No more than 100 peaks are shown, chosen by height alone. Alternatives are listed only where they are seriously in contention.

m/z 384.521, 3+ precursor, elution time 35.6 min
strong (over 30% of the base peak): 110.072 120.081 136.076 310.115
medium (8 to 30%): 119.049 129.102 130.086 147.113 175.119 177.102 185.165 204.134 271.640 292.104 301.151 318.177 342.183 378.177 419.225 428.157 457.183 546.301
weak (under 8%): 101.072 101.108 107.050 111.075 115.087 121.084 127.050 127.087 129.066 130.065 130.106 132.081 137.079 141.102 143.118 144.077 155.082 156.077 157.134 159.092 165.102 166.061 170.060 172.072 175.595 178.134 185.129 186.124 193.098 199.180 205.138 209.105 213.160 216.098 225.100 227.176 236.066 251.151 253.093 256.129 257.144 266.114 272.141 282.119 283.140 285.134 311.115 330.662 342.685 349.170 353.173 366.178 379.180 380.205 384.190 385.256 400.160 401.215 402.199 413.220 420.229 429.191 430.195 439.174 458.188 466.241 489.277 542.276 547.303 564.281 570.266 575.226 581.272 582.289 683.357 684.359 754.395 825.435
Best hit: GDHFLYTNGK 99%
Formula: C52H74N14O16; Bond coverage: 7 of 9; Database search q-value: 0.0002; Protein: WD repeat-containing protein 1 (Wdr1, O88342); Stretches of unproven order: G1-H3
Annotated peaks:
101.108  imm(K)
110.072  imm(H)
111.075  imm(H) M+1
120.081  imm(F)
121.084  imm(F) M+1
129.102  y1-H2O
130.086  y1-NH3
130.106  y1-H2O M+1
136.076  imm(Y)
137.079  imm(Y) M+1
144.077  int(NG-CO)
147.113  y1
172.072  int(NG)
186.124  y2-H2O
204.134  y2
205.138  y2 M+1
216.098  int(TN)
225.100  int(DH-CO)
253.093  int(DH)
282.119  a3
285.134  int(HF)
292.104  b3-H2O
301.151  y3-NH3
310.115  b3
311.115  b3 M+1
318.177  y3
400.160  int(DHF)
401.215  y4-H2O
402.199  y4-NH3
419.225  y4
420.229  y4 M+1
429.191  a4
430.195  a4 M+1
439.174  b4-H2O
457.183  b4
458.188  b4 M+1
542.276  a5
564.281  y5-H2O
570.266  b5
582.289  y5
Looks chimeric with: VLIAAHGNSLR [z=3] - y1 175.119, b2 213.160, y4 489.277, y5 546.301, y6 683.357, y7 754.395, y8 825.435

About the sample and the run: Sample source (organism): Mus musculus. Conditions of this sample: strain: C57BL/6J; material: hippocampus; time: 7 days after status epilepticus induction. Digestion: trypsin. Run on Q Exactive.